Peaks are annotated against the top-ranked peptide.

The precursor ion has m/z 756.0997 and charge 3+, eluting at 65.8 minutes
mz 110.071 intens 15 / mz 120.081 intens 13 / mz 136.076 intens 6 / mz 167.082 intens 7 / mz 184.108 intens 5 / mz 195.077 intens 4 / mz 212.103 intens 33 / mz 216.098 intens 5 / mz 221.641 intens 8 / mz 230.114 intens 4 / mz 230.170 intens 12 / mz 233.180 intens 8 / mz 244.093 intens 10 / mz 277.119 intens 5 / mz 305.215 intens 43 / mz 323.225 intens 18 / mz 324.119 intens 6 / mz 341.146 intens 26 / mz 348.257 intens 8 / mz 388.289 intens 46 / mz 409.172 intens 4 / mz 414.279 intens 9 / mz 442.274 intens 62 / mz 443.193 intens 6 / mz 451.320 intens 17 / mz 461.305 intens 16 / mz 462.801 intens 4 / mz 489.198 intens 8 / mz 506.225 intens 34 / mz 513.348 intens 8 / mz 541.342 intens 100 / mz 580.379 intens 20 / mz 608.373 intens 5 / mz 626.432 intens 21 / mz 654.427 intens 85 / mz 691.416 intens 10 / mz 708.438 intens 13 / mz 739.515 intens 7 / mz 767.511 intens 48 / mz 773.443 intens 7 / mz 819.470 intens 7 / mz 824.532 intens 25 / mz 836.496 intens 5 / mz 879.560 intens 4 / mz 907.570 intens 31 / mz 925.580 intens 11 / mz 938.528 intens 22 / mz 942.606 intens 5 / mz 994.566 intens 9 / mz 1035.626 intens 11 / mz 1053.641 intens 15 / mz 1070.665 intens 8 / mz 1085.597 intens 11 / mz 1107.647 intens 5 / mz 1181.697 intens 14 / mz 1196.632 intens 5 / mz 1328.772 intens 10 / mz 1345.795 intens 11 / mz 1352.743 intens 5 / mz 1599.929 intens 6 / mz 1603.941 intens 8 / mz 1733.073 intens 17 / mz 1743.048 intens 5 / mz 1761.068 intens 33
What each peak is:
409.17	y3
506.23	y4
938.53	y5
1085.60	y6
442.27	b1
221.64	b1²⁺
541.34	b2
654.43	b3
767.51	b4
824.53	b5
925.58	b6
1053.64	b7
1181.70	b8
1328.77	b9
1761.07	b10
277.12	y2-H2O
489.20	y4-NH3
1196.63	y7-NH3
907.57	b6-H2O
1035.63	b7-H2O
1743.05	b10-H2O
414.28	a1
513.35	a2
626.43	a3
739.52	a4
1733.07	a10
184.11	PN-CO internal
212.10	PN internal
216.10	NE-CO internal
230.11	TQ internal
244.09	NE internal
341.15	PNE internal
580.38	FK(tmtpro) internal
708.44	QFK(tmtpro) internal
773.44	K(tmtpro)PNE internal
836.50	QQFK(tmtpro) internal
110.07	H immonium
120.08	F immonium
305.22	intact tag
Candidates:
* (tmtpro)-HVILGTQQFK(tmtpro)PNEF, 99%
PTMs: a TMTpro tag on the N-terminus and a TMTpro tag on K10 | Molecular formula: C93[13C]14H166N22[15N]4O27 | Theoretical neutral mass: 2265.2767 Da | Precursor mass error: +0.3 ppm | Matched intensity: 77% | Bonds covered: 11 of 13 | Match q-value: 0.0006 | Peptide ends: one end was not made by the enzyme

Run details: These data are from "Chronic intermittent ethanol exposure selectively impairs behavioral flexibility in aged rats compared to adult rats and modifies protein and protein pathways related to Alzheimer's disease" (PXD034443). Source organism: Rattus norvegicus. The peptides result from digestion with trypsin. The peptides were measured on Q Exactive HF.